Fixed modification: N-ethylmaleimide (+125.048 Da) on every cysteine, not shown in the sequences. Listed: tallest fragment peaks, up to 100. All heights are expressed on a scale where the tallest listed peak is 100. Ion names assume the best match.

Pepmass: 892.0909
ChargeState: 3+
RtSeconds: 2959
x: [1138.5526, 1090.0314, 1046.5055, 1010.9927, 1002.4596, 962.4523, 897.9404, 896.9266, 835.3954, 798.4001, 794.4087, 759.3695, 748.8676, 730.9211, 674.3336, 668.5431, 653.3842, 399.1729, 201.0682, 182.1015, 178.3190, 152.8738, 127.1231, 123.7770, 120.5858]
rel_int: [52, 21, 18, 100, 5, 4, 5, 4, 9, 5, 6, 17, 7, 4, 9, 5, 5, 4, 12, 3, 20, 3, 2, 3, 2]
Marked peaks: b3 at 399.1729, y5 at 653.3842, y12++ at 748.8676, y20+++ at 759.3695, y13++ at 798.4001, y21+++ at 835.3954, y15++ at 897.9404, y16++ at 962.4523, b18-H2O++ at 1002.4596, y17++ at 1010.9927, y18++ at 1046.5055, y19++ at 1090.0314, y20++ at 1138.5526
Peptide: LGCPSAPEQAVYVHEEADRPQPR (90%)
Measured neutral mass: 2673.251 Da
Order not shown by the fragments: L1-G2, Q9-A10, Y12-D18, R19-R23

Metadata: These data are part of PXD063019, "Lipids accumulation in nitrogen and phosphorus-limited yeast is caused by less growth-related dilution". Organisms in this study: Yarrowia lipolytica and Rhodotorula toruloides. The sample: strain: IFO0880; material: cells; method: label-free data-dependent acquisition, Orbitrap Fusion Lumos. The enzyme used for digestion was trypsin. For these spectra the fragmentation method was HCD.